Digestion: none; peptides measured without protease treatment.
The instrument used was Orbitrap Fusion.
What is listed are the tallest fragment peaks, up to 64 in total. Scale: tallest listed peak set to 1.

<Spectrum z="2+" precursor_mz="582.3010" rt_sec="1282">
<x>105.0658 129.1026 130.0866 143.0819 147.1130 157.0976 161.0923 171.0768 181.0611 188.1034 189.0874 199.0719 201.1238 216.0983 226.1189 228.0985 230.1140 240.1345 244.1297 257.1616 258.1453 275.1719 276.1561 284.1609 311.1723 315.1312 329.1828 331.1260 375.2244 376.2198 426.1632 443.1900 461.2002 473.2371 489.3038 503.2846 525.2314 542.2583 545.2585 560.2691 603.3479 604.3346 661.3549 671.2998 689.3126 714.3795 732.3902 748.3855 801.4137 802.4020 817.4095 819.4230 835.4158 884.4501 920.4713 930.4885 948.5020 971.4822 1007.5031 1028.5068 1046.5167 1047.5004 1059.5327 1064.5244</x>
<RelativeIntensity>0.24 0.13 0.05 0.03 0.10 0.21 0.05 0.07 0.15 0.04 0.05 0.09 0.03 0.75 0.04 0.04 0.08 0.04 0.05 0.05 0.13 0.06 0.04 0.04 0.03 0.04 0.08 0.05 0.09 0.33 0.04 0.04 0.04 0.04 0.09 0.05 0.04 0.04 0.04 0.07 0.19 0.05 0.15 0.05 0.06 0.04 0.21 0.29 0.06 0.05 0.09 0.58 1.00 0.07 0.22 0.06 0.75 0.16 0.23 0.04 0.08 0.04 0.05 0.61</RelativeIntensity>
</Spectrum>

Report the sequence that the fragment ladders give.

The precursor m/z of 582.3010 at charge 2+ translates to a neutral mass of 1162.587 Da.

Reading from the C-terminal end, the y series starts at water plus a proton (19.018):
y1 147.1130: +128.0952 = K
y2 276.1561: +129.0431 = E
y3 375.2244: +99.0683 = V
y4 503.2846: +128.0602 = Q
y5 604.3346: +101.0500 = T
y6 661.3549: +57.0203 = G
y7 748.3855: +87.0306 = S
y8 835.4158: +87.0303 = S
y9 948.5020: +113.0862 = L/I
Remainder from the last y ion to MH+: 215.09 = a gap that fits N + T, or Q + S (order open)

b series (read from the N-terminus; start 1.007, a proton):
b2 216.0983: +215.0910 = a gap that fits N + T, or Q + S (order open)
b3 329.1828: +113.0845 = L/I
b 560.2691: +231.0863 = a gap that fits C + K, or C + Q (order open)

From these steps alone: <215.0910>LSSGTQVEK. L is written for L/I.

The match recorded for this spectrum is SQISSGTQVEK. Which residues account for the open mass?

Gap 215.0910 -> SQ (215.091)
Its calculated mass is 1162.583 Da, and the precursor gives 1162.587.

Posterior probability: 99%
Peak labels:
129.1026: y1-H2O
130.0866: y1-NH3
147.1130: y1
188.1034: a2
199.0719: b2-NH3
201.1238: internal IS
216.0983: b2
230.1140: internal TQ
258.1453: y2-H2O
276.1561: y2
311.1723: b3-H2O
329.1828: b3
375.2244: y3
503.2846: y4
542.2583: b6-H2O
560.2691: b6
604.3346: y5
661.3549: y6
748.3855: y7
817.4095: y8-H2O
835.4158: y8
930.4885: y9-H2O
948.5020: y9
1059.5327: y10-NH3